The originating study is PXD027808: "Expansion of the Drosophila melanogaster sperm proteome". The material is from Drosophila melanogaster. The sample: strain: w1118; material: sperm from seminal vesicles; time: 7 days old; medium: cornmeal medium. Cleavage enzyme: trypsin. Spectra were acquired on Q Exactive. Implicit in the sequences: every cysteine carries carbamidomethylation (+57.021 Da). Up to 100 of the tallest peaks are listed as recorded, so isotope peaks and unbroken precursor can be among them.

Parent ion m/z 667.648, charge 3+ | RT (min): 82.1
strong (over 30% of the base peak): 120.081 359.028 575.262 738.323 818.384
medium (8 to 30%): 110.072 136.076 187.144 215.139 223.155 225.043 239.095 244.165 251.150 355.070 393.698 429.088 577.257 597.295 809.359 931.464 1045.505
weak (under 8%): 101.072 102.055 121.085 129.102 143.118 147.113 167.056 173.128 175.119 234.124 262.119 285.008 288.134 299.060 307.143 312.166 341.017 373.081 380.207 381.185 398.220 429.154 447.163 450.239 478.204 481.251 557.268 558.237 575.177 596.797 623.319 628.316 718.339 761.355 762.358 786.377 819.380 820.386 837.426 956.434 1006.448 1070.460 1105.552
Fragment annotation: y5+ at 575.262; immonium F at 120.081; b7+ at 818.384; y6+ at 738.323; immonium Y at 136.076; b9+ at 1045.505; b8+ at 931.464; y7+ at 809.359; a2+ at 223.155; b2+ at 251.150; immonium H at 110.072; y4+ at 478.204; y2+ at 307.143; y1+ at 147.113; b6+ at 761.355; int. NF at 262.119; b10++ at 596.797; y5++ at 288.134; y9+ at 1070.460; y8+ at 956.434; y5-NH3+ at 558.237; b4-H2O+ at 481.251; int. PGNC at 429.154; b3-H2O+ at 380.207; b5-H2O+ at 628.316; immonium F iso1 at 121.085; b6+ iso1 at 762.358; int. NF-CO at 234.124; b3+ at 398.220; b6++ at 381.185; y1-H2O+ at 129.102; b7+ iso1 at 819.380
Potential peptides:
1. HIFTFDGLNFAYPGNCK (prob. 99%)
Modified residues: only the fixed ones | Backbone bonds with an ion: 12 of 16 | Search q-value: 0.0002 | Protein's organism: Drosophila melanogaster | Precursor neutral mass: 1999.922 Da | Order taken from the database: H1-I2, T4-D6, G14-N15